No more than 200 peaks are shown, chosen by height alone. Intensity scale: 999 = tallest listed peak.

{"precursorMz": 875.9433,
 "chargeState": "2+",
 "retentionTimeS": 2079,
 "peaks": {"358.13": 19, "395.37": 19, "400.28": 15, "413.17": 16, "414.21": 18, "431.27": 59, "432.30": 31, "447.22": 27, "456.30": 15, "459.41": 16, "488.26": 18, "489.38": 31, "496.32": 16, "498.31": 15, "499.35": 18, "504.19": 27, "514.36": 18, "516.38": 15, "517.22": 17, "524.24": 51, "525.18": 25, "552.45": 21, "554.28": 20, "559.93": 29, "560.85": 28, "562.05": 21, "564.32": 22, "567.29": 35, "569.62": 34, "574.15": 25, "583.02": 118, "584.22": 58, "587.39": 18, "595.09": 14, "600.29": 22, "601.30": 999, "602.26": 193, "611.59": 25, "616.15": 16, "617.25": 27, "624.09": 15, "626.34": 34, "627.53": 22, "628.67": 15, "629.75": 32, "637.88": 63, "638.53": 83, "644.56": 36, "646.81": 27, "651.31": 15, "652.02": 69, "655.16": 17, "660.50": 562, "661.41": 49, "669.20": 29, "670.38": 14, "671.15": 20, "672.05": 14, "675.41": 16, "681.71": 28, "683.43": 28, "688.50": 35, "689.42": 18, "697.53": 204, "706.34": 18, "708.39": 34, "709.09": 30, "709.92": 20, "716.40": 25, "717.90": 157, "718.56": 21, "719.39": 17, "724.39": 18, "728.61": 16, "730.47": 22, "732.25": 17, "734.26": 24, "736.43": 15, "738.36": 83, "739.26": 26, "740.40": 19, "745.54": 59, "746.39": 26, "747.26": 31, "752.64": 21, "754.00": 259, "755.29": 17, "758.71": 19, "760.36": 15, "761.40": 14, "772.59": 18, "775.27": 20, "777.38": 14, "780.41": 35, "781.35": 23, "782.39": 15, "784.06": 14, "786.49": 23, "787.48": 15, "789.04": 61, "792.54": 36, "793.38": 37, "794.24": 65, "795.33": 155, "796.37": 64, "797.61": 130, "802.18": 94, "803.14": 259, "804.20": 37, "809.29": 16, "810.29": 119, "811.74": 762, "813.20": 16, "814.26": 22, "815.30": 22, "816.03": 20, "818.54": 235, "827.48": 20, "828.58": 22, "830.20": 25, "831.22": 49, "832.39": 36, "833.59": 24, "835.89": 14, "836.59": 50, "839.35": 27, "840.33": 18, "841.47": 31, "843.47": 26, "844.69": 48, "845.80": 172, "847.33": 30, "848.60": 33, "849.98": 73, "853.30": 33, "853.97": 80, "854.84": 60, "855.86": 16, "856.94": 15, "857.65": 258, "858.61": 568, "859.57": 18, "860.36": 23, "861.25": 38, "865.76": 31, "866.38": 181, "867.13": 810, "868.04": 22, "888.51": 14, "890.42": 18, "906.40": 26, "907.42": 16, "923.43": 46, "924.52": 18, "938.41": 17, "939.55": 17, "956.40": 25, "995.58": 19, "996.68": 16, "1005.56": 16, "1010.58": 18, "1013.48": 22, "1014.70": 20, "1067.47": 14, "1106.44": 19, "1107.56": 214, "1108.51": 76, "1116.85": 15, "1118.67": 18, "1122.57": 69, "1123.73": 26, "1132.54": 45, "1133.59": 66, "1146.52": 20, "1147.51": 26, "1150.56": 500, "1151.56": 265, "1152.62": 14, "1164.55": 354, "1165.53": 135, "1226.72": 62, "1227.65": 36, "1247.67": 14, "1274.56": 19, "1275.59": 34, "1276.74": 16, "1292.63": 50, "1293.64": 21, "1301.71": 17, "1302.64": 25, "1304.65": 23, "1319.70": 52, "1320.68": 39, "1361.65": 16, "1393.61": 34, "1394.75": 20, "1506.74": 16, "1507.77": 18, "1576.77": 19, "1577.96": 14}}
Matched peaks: 447.22 (y4) | 504.19 (y5 +G) | 601.30 (y6 +P) | 738.36 (y7 +H) | 795.33 (y8 +G) | 923.43 (y9 +Q) | 1107.56 (y11 +PS) | 1164.55 (y12 +G) | 583.02 (y12++) | 1292.63 (y13 +Q) | 1393.61 (y14 +T) | 697.53 (y14++) | 754.00 (y15++ +L) | 956.40 (b9) | 1013.48 (b10 +G) | 1150.56 (b11 +H) | 1304.65 (b13 +PG) | 906.40 (y9-NH3) | 1146.52 (y12-H2O) | 1147.51 (y12-NH3) | 1275.59 (y13-NH3) | 626.34 (b6-H2O) | 1132.54 (b11-H2O) | 1133.59 (b11-NH3) | 431.27 (a4) | 1122.57 (a11) | 810.29 (y16++ or b8-H2O) | 867.13 (prec-H2O++) | 602.26 (y6 M+1) | 739.26 (y7 M+1) | 796.37 (y8 M+1) | 907.42 (y9-NH3 M+1) | 924.52 (y9 M+1) | 1108.51 (y11 M+1) | 1151.56 (b11 M+1) | 1165.53 (y12 M+1) | 1276.74 (y13-NH3 M+1) | 1293.64 (y13 M+1) | 1394.75 (y14 M+1)
Top candidate: MLLTQGPSQGHPGGTNR
Conf.: near certain, 99%
Modifications: none
Formula: C72H119N25O24S
Precursor error: +8.0 ppm
Stretches of unproven order: M1-L2, P7-S8, G14-R17

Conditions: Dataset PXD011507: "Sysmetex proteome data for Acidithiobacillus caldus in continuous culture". The origin of the sample is Acidithiobacillus caldus. Sample details: strain: DSM 8584; genome: GCF_000175575.2; setting: axenic continuous culture, 38 °C; medium: Mackintosh basal salt medium with 5 mM potassium tetrathionate, pH 2.0. Cleaved with trypsin. MS instrument: LTQ Orbitrap Elite | fragmentation: CID. Low-resolution MS/MS; allow 0.5 m/z on fragment masses.